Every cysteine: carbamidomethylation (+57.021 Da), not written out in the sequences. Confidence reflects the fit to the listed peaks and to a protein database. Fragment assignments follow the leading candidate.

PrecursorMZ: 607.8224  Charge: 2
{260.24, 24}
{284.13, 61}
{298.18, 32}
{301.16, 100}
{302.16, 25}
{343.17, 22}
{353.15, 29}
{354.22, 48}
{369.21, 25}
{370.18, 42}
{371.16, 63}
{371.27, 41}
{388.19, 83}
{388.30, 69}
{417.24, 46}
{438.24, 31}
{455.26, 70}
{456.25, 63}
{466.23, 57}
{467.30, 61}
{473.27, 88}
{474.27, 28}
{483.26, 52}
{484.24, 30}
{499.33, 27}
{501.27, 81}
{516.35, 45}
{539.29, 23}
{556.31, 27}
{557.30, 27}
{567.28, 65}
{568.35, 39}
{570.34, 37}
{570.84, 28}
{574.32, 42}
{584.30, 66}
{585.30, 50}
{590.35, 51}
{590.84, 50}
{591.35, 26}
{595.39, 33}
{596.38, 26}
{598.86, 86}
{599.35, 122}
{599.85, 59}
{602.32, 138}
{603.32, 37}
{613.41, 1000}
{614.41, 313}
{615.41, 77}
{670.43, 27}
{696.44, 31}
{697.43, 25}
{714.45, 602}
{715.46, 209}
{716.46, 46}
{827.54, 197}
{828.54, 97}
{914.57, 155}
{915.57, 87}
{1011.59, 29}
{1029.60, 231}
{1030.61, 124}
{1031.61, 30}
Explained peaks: -
Potential peptides: not identified
Measured neutral mass: 1213.630 Da

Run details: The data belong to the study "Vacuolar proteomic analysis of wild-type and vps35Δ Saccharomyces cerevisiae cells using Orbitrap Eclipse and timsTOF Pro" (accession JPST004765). Material from Saccharomyces cerevisiae was analysed. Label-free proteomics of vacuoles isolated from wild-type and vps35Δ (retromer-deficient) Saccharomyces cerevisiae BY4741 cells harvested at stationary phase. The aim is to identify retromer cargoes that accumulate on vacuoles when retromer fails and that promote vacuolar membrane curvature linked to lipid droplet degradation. Recorded for this sample: strain: BY4741; material: isolated vacuoles; genotype: wild type; time: stationary phase. Protease used: trypsin. The fragment scans are low resolution (about ±0.5 m/z).